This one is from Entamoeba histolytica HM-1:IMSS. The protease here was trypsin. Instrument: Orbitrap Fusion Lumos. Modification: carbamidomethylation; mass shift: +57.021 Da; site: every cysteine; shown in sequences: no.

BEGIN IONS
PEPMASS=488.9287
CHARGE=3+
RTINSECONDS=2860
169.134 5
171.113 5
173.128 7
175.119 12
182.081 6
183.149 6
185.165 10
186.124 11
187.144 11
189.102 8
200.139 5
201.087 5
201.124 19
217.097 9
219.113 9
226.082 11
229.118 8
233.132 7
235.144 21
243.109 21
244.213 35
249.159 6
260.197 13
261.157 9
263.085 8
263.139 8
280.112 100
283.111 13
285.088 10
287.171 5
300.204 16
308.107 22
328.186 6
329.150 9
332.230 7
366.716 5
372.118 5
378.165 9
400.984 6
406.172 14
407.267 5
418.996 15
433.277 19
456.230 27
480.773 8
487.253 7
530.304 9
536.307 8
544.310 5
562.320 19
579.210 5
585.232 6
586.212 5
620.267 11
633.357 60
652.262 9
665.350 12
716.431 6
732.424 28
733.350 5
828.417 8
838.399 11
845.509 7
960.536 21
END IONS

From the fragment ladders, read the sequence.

The precursor's neutral mass is 1463.764 Da, given m/z 488.9287 and charge 3+.

y ladder, read from the C-terminal end, beginning with water plus a proton (19.018):
y ion 332.230: +313.212 = residues left unassigned
y ion 433.277: +101.047 = T
y ion 562.320: +129.043 = E
y ion 633.357: +71.037 = A
y ion 732.424: +99.067 = V
y ion 845.509: +113.085 = L/I
y ion 960.536: +115.027 = D
From the last y ion to the whole peptide (MH+): 504.24 = residues left unassigned

Starting from a proton (1.007), the b series reads from the N-terminus:
b2 243.109: +242.102 = tentatively N + Q, order unknown
b3 406.172: +163.063 = Y
b5 620.267: +214.095 = tentatively D + V, order unknown
b6 733.350: +113.083 = L/I

The complement of y 960.536 lies 99.07 from b 406.172: V

Putting the steps together: [gap 242.102]YVDLVAET[gap 313.212]. This is not a full sequence. Each L may be isoleucine.

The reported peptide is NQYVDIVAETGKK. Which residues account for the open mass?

242.102 = NQ (calculated 242.102)
313.212 = GKK (calculated 313.211)
The peptide's calculated mass is 1463.762 Da.

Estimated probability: 99%
Identified fragments: b2-NH3 = 226.082 | b2 = 243.109 | int. TGK = 287.171 | int. VDI = 328.186 | y3 = 332.230 | y7++ = 366.716 | int. YVD = 378.165 | b3 = 406.172 | y4 = 433.277 | y9++ = 480.773 | y10++ = 530.304 | y5-H2O = 544.310 | y5 = 562.320 | b5 = 620.267 | y6 = 633.357 | y7 = 732.424 | b6 = 733.350 | y8 = 845.509 | y9 = 960.536
Likely co-fragmented peptide: M[Oxidation]YEEFIK, 2+, precursor 488.23. Ions: y2 = 260.197 | y3 = 407.267 | y4 = 536.307 | y5 = 665.350 | y6 = 828.417